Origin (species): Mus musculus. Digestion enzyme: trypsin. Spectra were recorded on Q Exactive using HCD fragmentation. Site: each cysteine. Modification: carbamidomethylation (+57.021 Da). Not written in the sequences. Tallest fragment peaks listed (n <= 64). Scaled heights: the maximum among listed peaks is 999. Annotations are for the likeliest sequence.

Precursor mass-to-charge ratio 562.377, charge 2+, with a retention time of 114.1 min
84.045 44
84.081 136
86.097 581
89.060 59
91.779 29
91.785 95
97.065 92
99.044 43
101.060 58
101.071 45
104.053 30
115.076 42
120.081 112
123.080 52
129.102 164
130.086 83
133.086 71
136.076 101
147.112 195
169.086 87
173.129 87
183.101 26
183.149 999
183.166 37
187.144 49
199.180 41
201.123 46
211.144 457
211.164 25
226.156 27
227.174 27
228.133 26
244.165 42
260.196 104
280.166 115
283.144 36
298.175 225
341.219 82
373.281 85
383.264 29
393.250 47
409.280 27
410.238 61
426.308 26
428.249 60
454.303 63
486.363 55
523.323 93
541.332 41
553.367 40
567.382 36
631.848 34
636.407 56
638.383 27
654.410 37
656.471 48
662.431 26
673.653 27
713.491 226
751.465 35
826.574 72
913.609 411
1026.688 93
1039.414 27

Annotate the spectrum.
183.149 → a2
86.097 → imm L/I
211.144 → b2
913.609 → y9
713.491 → y7
298.175 → b3
147.112 → y1
129.102 → y1-H2O
84.081 → imm K-NH3
280.166 → b3-H2O
260.196 → y2
1026.688 → y10
173.129 → int. LS-CO
373.281 → y3
130.086 → y1-NH3
341.219 → int. IGGI
826.574 → y8
486.363 → y4
656.471 → y6
393.250 → b4-H2O
201.123 → int. LS
199.180 → int. II-CO
553.367 → parent-H2O 2+
751.465 → b8
638.383 → b7
227.174 → int. II
228.133 → int. IGG

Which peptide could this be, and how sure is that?
PLSIGGIIILK
Conf.: 99%

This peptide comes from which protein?
26S proteasome non-ATPase regulatory subunit 1 (Psmd1, Q3TXS7), residues 905 to 915 (not unique: other genes encoding it, 1).

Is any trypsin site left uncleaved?
Missed sites: 0.

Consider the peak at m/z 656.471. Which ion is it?
The signal at m/z 656.471 is annotated y6: the last 6 residues (GIIILK), charge 1+.